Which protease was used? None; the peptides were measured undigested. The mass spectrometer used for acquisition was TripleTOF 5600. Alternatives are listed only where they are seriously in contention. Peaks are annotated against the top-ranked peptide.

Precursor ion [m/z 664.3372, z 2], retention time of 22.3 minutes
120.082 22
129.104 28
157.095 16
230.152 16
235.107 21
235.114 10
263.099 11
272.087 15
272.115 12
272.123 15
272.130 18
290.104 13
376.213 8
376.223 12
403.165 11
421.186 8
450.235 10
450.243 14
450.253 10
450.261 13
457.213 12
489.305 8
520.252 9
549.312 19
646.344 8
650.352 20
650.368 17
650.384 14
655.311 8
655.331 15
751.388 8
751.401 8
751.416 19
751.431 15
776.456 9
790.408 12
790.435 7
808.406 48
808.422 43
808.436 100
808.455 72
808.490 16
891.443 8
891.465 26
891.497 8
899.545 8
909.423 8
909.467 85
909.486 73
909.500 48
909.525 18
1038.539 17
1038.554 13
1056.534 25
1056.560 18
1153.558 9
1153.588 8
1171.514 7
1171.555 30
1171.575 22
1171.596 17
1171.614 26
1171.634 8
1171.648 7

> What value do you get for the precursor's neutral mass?
1326.660 Da, which is the difference m/z − 1.00728 multiplied by 2.

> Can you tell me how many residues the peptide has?
13 residues.

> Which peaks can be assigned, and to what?
120.082 immonium F, 129.104 a2, 157.095 b2, 272.123 b3, 376.213 y7^2, 450.243 y4, 520.252 b5, 549.312 y5, 650.368 y6, 655.331 prec-18^2, 751.416 y7, 790.408 y8-18, 808.436 y8, 891.465 y9-18, 909.486 y9, 1038.539 y10-18, 1056.560 y10, 1153.558 b12, 1171.575 y11

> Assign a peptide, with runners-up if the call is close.
1. GVDFTGTTVGFAR | firm

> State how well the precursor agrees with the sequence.
Error +2.3 ppm vs. calculated m/z 664.3357.